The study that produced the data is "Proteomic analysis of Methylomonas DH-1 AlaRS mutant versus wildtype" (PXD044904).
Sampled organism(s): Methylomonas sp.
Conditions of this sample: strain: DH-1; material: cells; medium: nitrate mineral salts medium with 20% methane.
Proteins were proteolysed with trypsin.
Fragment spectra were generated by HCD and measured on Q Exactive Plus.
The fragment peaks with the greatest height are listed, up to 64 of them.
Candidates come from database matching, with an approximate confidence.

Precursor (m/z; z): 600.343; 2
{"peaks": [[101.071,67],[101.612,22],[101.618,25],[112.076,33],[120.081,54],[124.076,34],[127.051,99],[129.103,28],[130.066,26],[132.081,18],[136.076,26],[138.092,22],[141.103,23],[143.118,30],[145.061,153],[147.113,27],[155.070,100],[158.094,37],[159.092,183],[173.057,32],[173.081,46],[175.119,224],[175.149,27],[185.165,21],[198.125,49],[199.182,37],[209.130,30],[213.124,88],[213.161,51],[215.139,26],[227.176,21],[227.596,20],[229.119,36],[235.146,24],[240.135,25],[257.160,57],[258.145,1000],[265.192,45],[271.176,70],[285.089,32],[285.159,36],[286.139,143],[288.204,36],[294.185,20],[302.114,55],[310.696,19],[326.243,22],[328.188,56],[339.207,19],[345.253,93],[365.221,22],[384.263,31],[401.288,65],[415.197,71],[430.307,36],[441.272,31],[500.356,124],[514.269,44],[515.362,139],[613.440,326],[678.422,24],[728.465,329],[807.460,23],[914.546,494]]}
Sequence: [Carbamidomethyl]-DLWDIVLLR, high, 85%; D[Carbamidomethyl]LWDIVLLR, very low, 5%
Modified residues: carbamidomethylation on the N-terminus
Elemental formula: C56H90N14O15
Calculated monoisotopic mass: 1198.6710 Da
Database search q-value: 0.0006
Order not fixed by the main ion series: none
Explained peaks for the leading candidate: {"145.06": "a1", "158.09": "y1-NH3", "159.09": "imm. W", "173.06": "b1", "175.12": "y1", "185.17": "int. IV-CO", "199.18": "int. LL-CO", "213.16": "int. IV", "227.18": "int. LL", "229.12": "int. DI", "258.15": "a2", "271.18": "y2-NH3", "286.14": "b2", "288.20": "y2", "302.11": "int. WD", "326.24": "int. IVL", "328.19": "int. DIV", "384.26": "y3-NH3", "401.29": "y3", "415.20": "int. LWD", "441.27": "int. DIVL", "500.36": "y4", "514.27": "int. WDIV", "613.44": "y5", "728.47": "y6", "914.55": "y7"}